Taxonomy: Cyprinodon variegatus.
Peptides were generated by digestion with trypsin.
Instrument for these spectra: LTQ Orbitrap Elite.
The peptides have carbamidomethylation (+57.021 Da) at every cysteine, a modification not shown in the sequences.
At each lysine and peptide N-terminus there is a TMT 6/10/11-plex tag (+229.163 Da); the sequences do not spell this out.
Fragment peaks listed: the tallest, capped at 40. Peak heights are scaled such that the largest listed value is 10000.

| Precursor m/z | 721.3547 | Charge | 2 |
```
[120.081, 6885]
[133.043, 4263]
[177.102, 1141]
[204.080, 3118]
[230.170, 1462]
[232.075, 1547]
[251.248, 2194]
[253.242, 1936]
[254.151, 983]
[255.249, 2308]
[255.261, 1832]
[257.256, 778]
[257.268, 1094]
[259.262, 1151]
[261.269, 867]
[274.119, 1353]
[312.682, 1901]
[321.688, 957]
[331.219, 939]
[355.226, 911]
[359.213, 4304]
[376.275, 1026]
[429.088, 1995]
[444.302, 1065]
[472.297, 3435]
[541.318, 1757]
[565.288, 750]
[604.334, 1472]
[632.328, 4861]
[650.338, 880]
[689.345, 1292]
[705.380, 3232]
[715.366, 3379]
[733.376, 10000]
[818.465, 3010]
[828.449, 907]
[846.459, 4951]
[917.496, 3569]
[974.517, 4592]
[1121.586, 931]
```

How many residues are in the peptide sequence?
11 residues long.

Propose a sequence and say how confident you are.
EICTLAGFCAA, probability 99%

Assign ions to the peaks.
m/z 733.38: b4
m/z 120.08: imm. F
m/z 846.46: b5
m/z 632.33: b3
m/z 974.52: b7
m/z 359.21: b1
m/z 133.04: imm. C(cam)
m/z 917.50: b6
m/z 472.30: b2
m/z 715.37: b4-H2O
m/z 705.38: a4
m/z 204.08: internal CA-CO
m/z 818.47: a5
m/z 232.08: internal CA
m/z 604.33: a3
m/z 230.17: whole tag
m/z 444.30: a2
m/z 331.22: a1
m/z 1121.59: b8
m/z 828.45: b5-H2O

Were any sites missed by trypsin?
No missed cleavages.

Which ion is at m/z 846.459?
The ion b5 accounts for m/z 846.459: the first 5 residues (EICTL), charge 1+.